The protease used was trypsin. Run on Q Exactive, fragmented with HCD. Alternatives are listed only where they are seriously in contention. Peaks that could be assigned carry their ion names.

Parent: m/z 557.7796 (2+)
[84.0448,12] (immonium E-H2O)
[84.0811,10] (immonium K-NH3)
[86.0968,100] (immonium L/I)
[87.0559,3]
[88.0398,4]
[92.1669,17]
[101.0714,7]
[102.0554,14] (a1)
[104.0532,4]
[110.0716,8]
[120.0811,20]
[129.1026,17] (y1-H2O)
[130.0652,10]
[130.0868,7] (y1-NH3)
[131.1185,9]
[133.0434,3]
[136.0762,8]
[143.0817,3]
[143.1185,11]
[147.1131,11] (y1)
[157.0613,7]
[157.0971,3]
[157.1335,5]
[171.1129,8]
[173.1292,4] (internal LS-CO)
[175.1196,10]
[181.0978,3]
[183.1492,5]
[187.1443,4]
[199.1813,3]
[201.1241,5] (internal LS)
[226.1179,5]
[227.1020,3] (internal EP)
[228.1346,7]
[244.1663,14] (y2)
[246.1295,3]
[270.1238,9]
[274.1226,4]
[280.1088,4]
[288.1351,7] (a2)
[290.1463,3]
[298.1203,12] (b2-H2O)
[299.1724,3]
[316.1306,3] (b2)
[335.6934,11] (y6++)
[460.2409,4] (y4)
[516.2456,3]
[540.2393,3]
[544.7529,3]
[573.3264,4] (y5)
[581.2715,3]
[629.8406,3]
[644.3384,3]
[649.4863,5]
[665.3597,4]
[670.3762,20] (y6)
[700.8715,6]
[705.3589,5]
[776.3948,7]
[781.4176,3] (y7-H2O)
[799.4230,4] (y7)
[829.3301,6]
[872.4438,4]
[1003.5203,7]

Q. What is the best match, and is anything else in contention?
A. EWEPLSEPK (near certain, 99%)